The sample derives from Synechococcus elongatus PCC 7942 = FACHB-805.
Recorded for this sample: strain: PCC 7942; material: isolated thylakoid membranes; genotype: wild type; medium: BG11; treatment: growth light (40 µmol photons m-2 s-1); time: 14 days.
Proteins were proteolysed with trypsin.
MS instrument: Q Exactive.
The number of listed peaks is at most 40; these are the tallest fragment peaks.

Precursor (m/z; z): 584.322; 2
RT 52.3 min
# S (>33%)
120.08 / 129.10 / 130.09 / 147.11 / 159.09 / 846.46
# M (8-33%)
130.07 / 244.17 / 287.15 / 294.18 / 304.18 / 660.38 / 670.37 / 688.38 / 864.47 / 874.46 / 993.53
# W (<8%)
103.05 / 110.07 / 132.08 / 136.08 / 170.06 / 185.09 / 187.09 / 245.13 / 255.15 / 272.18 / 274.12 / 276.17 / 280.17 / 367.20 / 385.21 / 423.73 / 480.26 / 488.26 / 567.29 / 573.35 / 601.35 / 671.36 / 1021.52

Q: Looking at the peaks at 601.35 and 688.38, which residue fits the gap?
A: The difference is 87.03, which corresponds to serine (S), residue mass 87.03.

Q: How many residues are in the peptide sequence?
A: 9 residues in total.

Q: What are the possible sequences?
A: FRPSLSWFK (99%)

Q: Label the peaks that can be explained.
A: {"imm F": 120.08, "y1-H2O": 129.10, "y1-NH3": 130.09, "y1": 147.11, "imm W": 159.09, "internal PS": 185.09, "internal SW": 274.12, "y2-H2O": 276.17, "b2-NH3": 287.15, "y2": 294.18, "b2": 304.18, "internal PSLS": 385.21, "y7-H2O^2": 423.73, "y3": 480.26, "b4": 488.26, "y4": 567.29, "a5": 573.35, "b5": 601.35, "a6": 660.38, "b6-H2O": 670.37, "b6": 688.38, "a7": 846.46, "y7": 864.47, "b7": 874.46, "a8": 993.53, "b8": 1021.52}

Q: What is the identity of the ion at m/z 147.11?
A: The ion y1 accounts for m/z 147.11: the last residue (K), charge 1+.

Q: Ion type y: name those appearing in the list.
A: y1, y2, y3, y4 and y7.